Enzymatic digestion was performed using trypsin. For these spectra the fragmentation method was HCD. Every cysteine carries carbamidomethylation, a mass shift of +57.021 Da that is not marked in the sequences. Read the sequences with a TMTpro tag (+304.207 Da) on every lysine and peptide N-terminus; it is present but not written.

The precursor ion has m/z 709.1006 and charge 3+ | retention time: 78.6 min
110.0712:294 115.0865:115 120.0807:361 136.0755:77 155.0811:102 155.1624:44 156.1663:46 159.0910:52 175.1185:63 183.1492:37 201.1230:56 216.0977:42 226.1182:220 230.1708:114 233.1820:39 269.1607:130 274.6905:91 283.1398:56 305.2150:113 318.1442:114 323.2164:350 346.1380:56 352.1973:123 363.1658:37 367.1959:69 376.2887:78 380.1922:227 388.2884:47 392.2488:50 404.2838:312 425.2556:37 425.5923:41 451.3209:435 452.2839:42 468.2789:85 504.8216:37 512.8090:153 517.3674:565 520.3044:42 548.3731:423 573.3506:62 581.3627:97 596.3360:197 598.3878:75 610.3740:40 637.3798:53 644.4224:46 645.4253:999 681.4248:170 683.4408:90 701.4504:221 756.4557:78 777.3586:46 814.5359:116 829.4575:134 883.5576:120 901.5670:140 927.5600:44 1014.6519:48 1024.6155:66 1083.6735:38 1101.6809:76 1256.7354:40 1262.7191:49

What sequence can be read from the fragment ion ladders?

Precursor m/z = 709.1006, charge = 3+, neutral mass = 2124.280 Da.

For the y series, read from the C-terminus and start from water plus a proton (19.018):
y1 451.3209: +432.3031 = K(+304.21)
y2 548.3731: +97.0522 = P
y3 645.4253: +97.0522 = P
y? 927.5600: +282.1347 = a stretch that the mass alone does not identify
y? 1024.6155: +97.0555 = P
Intact peptide (MH+) less the final y ion: 1100.67 = a stretch that the mass alone does not identify

With a proton (1.007) as the starting point, the b ladder from the N-terminus reads:
b1 404.2838: +403.2765 = V with the terminal +304.21
b2 517.3674: +113.0836 = L/I
b4 701.4504: +184.0830 = maybe P + S; order not shown
b5 814.5359: +113.0855 = L/I
b6 901.5670: +87.0311 = S
b7 1014.6519: +113.0849 = L/I
b8 1101.6809: +87.0290 = S

The steps fix VL<184.0830>LSLSP<282.1347>PPK, where a mass stands for residues that they leave open. Any L could be I.

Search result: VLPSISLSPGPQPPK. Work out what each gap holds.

- PS: calculated 184.085, observed 184.0830
- GPQ: calculated 282.133, observed 282.1347
Calculated mass 2124.280 Da; observed 2124.280 Da.

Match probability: 99%
Peak annotations:
m/z 451.3209: y1
m/z 548.3731: y2
m/z 274.6905: y2^2+
m/z 645.4253: y3
m/z 323.2164: y3^2+
m/z 927.5600: y6
m/z 1024.6155: y7
m/z 512.8090: y7^2+
m/z 404.2838: b1
m/z 517.3674: b2
m/z 701.4504: b4
m/z 814.5359: b5
m/z 901.5670: b6
m/z 1014.6519: b7
m/z 1101.6809: b8
m/z 683.4408: b4-H2O
m/z 883.5576: b6-H2O
m/z 1083.6735: b8-H2O
m/z 376.2887: a1
m/z 155.0811: int PG
m/z 201.1230: int SI
m/z 226.1182: int PQ
m/z 283.1398: int GPQ
m/z 380.1922: int PGPQ
m/z 305.2150: intact tag